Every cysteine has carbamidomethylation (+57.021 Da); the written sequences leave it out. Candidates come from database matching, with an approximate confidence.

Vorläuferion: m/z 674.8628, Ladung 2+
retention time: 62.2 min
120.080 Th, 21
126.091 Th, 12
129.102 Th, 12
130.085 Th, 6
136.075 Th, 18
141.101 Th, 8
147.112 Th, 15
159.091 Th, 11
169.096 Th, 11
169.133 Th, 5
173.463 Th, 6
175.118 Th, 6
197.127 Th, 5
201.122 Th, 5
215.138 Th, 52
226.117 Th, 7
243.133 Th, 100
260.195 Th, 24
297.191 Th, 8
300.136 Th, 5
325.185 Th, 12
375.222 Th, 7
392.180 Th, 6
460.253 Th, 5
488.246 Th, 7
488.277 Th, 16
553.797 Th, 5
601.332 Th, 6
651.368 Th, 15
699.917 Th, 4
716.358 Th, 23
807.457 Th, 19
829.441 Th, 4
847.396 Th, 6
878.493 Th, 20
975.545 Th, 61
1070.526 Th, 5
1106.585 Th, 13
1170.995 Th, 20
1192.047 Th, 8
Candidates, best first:
1. LEMPAGVYIDIK (weak)
2. IEMPAGVYIDIK (weak)
I/L variants: identical fragment masses.
Peak assignments for the first candidate:
147.112	y1+
260.195	y2+
375.222	y3+
651.368	y5+
807.457	y7+
878.493	y8+
975.545	y9+
488.277	y9++
1106.585	y10+
553.797	y10++
243.133	b2+
129.102	y1-H2O+
130.085	y1-NH3+
215.138	a2+
141.101	int. PA-CO
169.096	int. PA
226.117	int. PAG
300.136	int. MPA
325.185	int. PAGV
392.180	int. YID
488.246	int. PAGVY
601.332	int. PAGVYI
136.075	imm Y

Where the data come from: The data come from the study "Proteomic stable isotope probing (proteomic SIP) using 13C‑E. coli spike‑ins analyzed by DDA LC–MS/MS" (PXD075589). Experimental condition: organism: mouse gut microbiome with Escherichia coli spike-in; material: feces peptides spiked with E. coli peptides; treatment: 13C-labeled E. coli peptide spike-in; dose: 50 atom% 13C. Digestion protease: trypsin. The peptide ions were fragmented by HCD; the mass spectrometer was Orbitrap Fusion.